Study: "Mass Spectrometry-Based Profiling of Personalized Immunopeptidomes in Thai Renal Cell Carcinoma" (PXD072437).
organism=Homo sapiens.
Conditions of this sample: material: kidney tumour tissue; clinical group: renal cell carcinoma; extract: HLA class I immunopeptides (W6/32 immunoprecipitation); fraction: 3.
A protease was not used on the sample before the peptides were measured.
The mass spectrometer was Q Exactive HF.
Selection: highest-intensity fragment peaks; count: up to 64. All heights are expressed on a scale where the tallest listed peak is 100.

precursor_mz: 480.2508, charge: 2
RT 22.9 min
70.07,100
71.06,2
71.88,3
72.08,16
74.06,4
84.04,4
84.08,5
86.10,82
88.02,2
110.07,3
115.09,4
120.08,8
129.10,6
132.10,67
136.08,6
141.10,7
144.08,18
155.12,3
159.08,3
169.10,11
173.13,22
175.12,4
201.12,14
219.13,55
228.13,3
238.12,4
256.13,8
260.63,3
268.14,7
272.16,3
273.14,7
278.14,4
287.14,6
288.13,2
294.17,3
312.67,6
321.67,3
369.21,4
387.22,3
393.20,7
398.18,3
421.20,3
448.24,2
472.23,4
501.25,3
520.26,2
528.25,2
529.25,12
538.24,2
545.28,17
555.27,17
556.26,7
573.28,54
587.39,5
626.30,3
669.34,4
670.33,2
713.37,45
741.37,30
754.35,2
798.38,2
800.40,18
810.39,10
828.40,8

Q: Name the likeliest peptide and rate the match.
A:
- [Gln->pyro-Glu]-QRFGTPASL, probability 99%

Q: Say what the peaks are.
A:
immonium P 70.07
immonium T 74.06
a1 84.04
immonium L/I 86.10
immonium F 120.08
y1 132.10
internal PA-CO 141.10
internal GT 159.08
internal PA 169.10
y2-H2O 201.12
y2 219.13
internal GTP-H2O 238.12
internal GTP 256.13
b2 268.14
y3-H2O 272.16
b5-H2O++ 278.14
b5++ 287.14
y4-H2O 369.21
y4 387.22
b3-NH3 398.18
b4 472.23
a5 545.28
b5-H2O 555.27
b5 573.28
b6 670.33
a7 713.37
b7 741.37
a8 800.40
b8-H2O 810.39
b8 828.40

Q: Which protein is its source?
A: FYN-binding protein 1 (FYB1, O15117), residues 90 to 98.

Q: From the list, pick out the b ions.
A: b2, b4, b5, b6, b7 and b8.